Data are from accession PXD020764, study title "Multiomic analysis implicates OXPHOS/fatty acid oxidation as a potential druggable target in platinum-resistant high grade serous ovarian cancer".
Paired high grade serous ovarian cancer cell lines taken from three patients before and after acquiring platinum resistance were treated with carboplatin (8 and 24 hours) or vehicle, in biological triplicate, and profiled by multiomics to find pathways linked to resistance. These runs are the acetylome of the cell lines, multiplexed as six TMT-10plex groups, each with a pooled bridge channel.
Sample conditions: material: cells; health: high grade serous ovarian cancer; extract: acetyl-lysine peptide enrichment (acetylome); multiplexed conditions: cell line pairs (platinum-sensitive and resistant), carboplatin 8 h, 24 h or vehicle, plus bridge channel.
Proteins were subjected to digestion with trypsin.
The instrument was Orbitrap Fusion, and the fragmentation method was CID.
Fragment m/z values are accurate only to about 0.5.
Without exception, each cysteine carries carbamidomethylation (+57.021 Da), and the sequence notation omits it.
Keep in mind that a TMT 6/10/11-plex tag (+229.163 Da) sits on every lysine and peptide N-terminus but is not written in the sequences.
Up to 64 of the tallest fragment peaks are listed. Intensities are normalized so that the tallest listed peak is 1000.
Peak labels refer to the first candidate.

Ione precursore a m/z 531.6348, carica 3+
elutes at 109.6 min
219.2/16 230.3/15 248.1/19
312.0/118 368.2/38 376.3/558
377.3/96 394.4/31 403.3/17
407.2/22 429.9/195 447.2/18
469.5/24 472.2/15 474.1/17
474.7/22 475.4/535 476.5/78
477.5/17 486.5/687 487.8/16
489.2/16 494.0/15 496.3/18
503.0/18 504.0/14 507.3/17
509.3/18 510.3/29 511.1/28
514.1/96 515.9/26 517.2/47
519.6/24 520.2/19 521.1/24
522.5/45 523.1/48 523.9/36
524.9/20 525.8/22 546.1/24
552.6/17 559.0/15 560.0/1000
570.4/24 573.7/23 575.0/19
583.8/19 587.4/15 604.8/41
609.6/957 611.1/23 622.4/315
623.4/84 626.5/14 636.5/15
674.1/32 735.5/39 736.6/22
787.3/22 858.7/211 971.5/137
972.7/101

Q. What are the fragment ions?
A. y3++ at 312.0, y4++ at 368.2, y1+ at 376.3, y1+ isotope at 377.3, b4++ at 394.4, b5++ at 429.9, y2+ at 475.4, y2+ isotope at 476.5, b6++ at 486.5, b7++ at 560.0, b8++ at 609.6, y3+ at 622.4, y3+ isotope at 623.4, y4+ at 735.5, y4+ isotope at 736.6, b4+ at 787.3, b6+ at 971.5

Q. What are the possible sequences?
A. YSCFALFVK
Match confidence: confident
Runners-up: -

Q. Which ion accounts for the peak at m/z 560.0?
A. Peak at m/z 560.0, assigned b7++: the first 7 residues (YSCFALF), charge 2+.